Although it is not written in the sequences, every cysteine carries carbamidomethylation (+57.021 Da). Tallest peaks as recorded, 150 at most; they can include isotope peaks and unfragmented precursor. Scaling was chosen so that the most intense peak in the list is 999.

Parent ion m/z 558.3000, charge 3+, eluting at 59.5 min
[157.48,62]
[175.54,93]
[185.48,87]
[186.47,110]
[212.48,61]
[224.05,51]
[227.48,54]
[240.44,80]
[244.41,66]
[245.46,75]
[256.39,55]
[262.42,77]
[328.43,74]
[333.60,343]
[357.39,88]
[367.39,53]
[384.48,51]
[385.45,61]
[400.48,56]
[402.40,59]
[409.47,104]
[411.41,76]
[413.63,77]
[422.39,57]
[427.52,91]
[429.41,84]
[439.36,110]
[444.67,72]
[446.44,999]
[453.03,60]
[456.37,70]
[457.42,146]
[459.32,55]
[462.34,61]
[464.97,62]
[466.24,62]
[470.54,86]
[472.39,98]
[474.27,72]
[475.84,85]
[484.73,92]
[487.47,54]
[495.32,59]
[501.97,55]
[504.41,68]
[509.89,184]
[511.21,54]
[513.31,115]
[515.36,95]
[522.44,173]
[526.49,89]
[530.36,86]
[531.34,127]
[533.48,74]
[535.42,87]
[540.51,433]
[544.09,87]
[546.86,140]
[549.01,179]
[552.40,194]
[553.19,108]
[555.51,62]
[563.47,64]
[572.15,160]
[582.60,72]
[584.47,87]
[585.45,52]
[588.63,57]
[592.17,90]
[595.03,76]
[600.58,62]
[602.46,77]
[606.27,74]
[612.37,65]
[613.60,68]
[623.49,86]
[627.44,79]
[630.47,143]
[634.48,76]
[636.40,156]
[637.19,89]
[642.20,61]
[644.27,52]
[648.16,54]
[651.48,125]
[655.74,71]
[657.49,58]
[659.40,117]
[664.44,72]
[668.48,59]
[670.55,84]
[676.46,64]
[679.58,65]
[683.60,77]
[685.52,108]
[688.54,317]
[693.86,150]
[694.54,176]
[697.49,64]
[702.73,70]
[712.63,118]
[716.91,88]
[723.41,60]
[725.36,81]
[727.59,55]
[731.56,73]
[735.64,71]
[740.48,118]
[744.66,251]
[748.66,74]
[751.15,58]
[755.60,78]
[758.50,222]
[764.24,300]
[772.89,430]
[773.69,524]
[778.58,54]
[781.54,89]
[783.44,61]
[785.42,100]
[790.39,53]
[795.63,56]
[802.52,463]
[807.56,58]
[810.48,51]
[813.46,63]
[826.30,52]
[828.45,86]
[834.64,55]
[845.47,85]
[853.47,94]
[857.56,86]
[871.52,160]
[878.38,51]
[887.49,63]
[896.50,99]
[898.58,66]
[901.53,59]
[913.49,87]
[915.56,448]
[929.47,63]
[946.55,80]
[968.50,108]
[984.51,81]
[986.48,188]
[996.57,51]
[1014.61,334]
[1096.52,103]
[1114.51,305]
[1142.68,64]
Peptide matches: {"GAGTDEKVLNEILASR": 0.99}
Intensity explained: 32%; Cleavages seen: 12 of 15; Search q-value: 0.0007; Source protein: Annexin (ANXA5, A0A6J0SQA9); Residues: 100-115
Assignments:
- y(3)+, 333.60
- y(4)+, 446.44
- b(6)-H2O+, 513.31
- b(6)+, 531.34
- b(11)-H2O++, 549.01
- y(10)++, 572.15
- y(11)++, 636.40
- b(7)+, 659.40
- y(6)+, 688.54
- y(12)++, 693.86
- y(13)++, 744.66
- b(8)+, 758.50
- y(14)++, 772.89
- y(7)+, 802.52
- b(9)+, 871.52
- y(8)+, 915.56
- y(9)+, 1014.61
- b(11)+, 1114.51
- y(10)+, 1142.68

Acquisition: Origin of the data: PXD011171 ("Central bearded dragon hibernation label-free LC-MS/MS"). The biological source of the sample is Pogona vitticeps. The digest was prepared with trypsin. Recorded on Orbitrap Fusion Lumos. Fragment m/z values are accurate only to about 0.5.